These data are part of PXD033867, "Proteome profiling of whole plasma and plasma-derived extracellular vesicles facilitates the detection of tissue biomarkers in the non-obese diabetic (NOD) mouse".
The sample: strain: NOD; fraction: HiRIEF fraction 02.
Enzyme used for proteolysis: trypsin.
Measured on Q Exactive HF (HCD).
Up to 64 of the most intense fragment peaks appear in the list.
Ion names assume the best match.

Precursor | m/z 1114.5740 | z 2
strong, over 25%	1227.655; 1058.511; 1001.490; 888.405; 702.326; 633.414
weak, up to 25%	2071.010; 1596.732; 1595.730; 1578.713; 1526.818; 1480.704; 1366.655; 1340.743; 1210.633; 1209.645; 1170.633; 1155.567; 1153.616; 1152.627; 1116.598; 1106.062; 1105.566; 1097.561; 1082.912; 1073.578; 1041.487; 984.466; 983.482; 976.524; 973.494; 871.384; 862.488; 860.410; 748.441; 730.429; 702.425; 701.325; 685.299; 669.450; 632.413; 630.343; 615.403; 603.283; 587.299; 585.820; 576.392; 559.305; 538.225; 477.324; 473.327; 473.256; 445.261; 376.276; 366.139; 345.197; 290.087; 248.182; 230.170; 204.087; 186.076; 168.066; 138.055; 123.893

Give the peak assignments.
376.276 y1 +K[TMT6plex]
477.324 y2 +T
576.392 y3 +V
633.414 y4 +G
748.441 y5 +N[Deamidated]
862.488 y6 +N
976.524 y7 +N
1073.578 y8 +P
1170.633 y9 +P
585.820 y9 2+
1227.655 y10 +G
1340.743 y11 +I
1526.818 y12 +W
345.197 b1 +[TMT6plex]-D
473.256 b2 +Q
587.299 b3 +N
702.326 b4 +D
888.405 b5 +W
1001.490 b6 +I
1058.511 b7 +G
1155.567 b8 +P
1366.655 b10 +PN
1480.704 b11 +N
1595.730 b12 +N[Deamidated]
615.403 y4-H2O
730.429 y5-H2O
1152.627 y9-H2O
1153.616 y9-NH3
1209.645 y10-H2O
1210.633 y10-NH3
685.299 b4-NH3
871.384 b5-NH3
983.482 b6-H2O
984.466 b6-NH3
1041.487 b7-NH3
1578.713 b12-NH3
445.261 a2
559.305 a3
860.410 a5
973.494 a6
1105.566 prec-H2O 2+
1106.062 prec-NH3 2+
538.225 internal PPNNN[Deamidated]
230.170 tag ion
1596.732 b12 isotope

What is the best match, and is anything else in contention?
[TMT6plex]-DQNDWIGPPNNN[Deamidated]GVTK[TMT6plex] (0.99)